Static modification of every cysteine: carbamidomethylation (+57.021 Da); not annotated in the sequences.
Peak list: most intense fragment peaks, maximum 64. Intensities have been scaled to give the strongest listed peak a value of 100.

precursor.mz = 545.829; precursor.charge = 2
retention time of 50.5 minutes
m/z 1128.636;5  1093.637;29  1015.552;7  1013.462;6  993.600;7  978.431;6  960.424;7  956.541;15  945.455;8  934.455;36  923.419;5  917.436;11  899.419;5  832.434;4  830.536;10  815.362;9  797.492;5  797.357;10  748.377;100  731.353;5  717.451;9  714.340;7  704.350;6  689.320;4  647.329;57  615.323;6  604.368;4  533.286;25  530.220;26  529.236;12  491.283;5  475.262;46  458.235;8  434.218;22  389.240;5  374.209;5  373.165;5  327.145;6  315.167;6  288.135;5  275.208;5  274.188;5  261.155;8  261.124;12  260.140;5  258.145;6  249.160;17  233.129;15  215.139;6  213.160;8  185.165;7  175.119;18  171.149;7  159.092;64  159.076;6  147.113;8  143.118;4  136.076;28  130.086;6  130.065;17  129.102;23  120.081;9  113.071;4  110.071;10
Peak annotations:
ion	m/z
y1-18	129.102
y1-17	130.086
imm(Y)	136.076
y1	147.113
a2	233.129
b2	261.124
y2	275.208
b3	374.209
y4	491.283
y5	604.368
y6	717.451
y7	830.536
y8	993.600
Sequences that fit:
#1 PYILITDKK 0.90
Modifications: none | Formula: C52H87N11O14 | Backbone bonds with an ion: 7 of 8 | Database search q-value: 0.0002 | Neutral mass: 1089.643 Da | Specificity: one end was not made by the enzyme | Order taken from the database: T6-D7

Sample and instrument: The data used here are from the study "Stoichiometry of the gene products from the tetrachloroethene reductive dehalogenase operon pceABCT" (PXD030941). Proteins were cut into peptides with trypsin. Acquired on Orbitrap Exploris 480.